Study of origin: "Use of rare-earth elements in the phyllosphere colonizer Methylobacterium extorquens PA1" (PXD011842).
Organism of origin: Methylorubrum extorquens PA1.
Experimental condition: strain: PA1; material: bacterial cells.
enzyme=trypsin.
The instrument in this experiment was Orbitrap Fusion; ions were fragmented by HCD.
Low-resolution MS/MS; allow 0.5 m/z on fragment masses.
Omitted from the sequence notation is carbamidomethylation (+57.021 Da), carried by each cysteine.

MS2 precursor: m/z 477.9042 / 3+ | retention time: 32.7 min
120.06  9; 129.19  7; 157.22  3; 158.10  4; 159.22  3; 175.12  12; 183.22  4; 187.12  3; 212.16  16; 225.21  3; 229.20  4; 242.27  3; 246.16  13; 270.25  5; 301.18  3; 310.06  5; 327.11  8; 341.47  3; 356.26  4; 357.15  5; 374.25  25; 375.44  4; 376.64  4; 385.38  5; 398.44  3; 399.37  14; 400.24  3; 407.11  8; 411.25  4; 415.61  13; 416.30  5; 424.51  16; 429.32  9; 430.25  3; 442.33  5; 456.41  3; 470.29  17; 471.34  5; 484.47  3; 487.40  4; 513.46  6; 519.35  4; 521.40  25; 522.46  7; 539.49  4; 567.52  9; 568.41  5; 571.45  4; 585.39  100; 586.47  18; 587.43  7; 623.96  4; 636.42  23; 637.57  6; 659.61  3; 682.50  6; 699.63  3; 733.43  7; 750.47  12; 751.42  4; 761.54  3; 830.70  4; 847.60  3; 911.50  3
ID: RIEADPNDFQAR
Confidence: very high, 99%
Could also be: none
Elemental formula: C60H94N20O21
Calculated mass: 1430.6902 Da
Error: +0.4 ppm
Intensity explained: 66%
Bond coverage: 10 of 11
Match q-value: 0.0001
Neutral mass: 1430.691 Da
Order taken from the database: R1-I2
Fragment matches: {"175.12": "y1", "246.16": "y2", "374.25": "y3", "521.40": "y4", "636.42": "y5", "750.47": "y6", "847.60": "y7", "424.51": "y7^2+", "270.25": "b2", "399.37": "b3", "470.29": "b4", "585.39": "b5", "682.50": "b6", "911.50": "b8", "456.41": "b8^2+", "157.22": "y1-H2O", "229.20": "y2-NH3", "356.26": "y3-H2O", "129.19": "a1", "242.27": "a2", "120.06": "immonium F", "375.44": "y3 13C", "400.24": "b3 13C", "471.34": "b4 13C", "522.46": "y4 13C", "586.47": "b5 13C", "637.57": "y5 13C", "751.42": "y6 13C"}